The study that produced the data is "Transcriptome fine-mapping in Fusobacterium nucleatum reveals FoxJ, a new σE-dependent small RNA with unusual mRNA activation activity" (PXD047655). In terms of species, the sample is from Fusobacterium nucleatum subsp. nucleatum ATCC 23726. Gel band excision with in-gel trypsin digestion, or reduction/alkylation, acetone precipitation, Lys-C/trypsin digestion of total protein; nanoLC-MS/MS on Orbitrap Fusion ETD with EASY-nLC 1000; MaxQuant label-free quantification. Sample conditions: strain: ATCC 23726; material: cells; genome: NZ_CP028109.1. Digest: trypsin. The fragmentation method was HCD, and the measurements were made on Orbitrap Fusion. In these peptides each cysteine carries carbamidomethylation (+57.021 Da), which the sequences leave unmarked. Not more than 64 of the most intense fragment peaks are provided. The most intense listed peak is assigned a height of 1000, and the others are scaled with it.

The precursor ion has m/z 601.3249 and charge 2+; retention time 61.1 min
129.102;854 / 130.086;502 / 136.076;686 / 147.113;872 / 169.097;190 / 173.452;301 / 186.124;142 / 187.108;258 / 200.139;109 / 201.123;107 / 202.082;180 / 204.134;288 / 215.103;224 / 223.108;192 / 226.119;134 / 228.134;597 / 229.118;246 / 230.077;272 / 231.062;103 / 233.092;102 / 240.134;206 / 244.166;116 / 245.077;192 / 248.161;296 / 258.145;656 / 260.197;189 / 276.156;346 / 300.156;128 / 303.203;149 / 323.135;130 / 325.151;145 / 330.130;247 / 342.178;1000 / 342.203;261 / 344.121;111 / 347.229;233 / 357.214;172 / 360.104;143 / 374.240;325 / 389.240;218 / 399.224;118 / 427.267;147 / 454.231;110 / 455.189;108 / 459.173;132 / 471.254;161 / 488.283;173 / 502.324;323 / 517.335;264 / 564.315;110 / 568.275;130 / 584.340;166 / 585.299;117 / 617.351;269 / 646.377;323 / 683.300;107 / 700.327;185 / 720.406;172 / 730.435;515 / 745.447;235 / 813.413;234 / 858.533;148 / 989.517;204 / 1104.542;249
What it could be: {"NDNKLDLLEK": "99%"}
Theoretical neutral mass: 1200.6350 Da; Error: +0.2 ppm; Precursor neutral mass: 1200.635 Da; Order taken from the database: N1-D2
Peak annotations: 129.102 (y1-H2O); 130.086 (y1-NH3); 147.113 (y1); 202.082 (a2); 230.077 (b2); 258.145 (y2-H2O); 276.156 (y2); 342.203 (internal LDL); 344.121 (b3); 357.214 (internal KLD); 389.240 (y3); 455.189 (b4-NH3); 471.254 (internal DNKL); 502.324 (y4); 568.275 (b5-NH3); 585.299 (b5); 617.351 (y5); 683.300 (b6-NH3); 700.327 (b6); 730.435 (y6); 813.413 (b7); 858.533 (y7)
Probably co-isolated: VDDEVEGIVTK, charge 2, m/z 602.31; its peaks: 215.103 (b2); 248.161 (y2); 330.130 (b3); 347.229 (y3); 459.173 (b4); 517.335 (y5); 646.377 (y6); 745.447 (y7); 989.517 (y9); 1104.542 (y10)